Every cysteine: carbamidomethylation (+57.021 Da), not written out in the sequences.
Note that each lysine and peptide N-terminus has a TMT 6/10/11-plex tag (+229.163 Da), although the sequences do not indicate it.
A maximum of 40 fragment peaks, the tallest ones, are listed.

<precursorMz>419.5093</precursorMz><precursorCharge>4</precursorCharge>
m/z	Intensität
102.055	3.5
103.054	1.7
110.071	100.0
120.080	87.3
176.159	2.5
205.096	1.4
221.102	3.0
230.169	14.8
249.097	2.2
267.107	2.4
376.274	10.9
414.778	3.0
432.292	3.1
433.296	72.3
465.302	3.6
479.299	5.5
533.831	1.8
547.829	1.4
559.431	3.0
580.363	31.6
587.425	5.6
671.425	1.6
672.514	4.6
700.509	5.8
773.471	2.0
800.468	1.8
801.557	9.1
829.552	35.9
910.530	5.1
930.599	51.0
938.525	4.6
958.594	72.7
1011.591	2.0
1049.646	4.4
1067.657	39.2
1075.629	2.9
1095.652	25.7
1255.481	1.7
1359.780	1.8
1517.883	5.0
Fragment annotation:
376.27,y1 +K
433.30,y2 +G
580.36,y3 +F
587.43,b1 +K
700.51,b2 +I
829.55,b3 +E
958.59,b4 +E
1095.65,b5 +H
559.43,a1
672.51,a2
801.56,a3
930.60,a4
1067.66,a5
205.10,int FG
249.10,int EH-H2O
267.11,int EH
102.06,imm E
110.07,imm H
120.08,imm F
230.17,intact tag
Candidates, best first:
  KIEEHFGK (confident)
Modifications: only the fixed ones
Share of listed intensity explained: 91%
Bond coverage: 7 of 7
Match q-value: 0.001
Source protein: RNA helicase (NEMVEDRAFT_v1g89179, A7RPJ2)
Observed mass: 1674.008 Da
Residues the ladder does not order: none

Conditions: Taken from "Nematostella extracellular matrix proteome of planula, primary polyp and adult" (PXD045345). The origin of the sample is Nematostella vectensis. Sample conditions: material: decellularized mesoglea (extracellular matrix). Protease: trypsin. Measured on Q Exactive.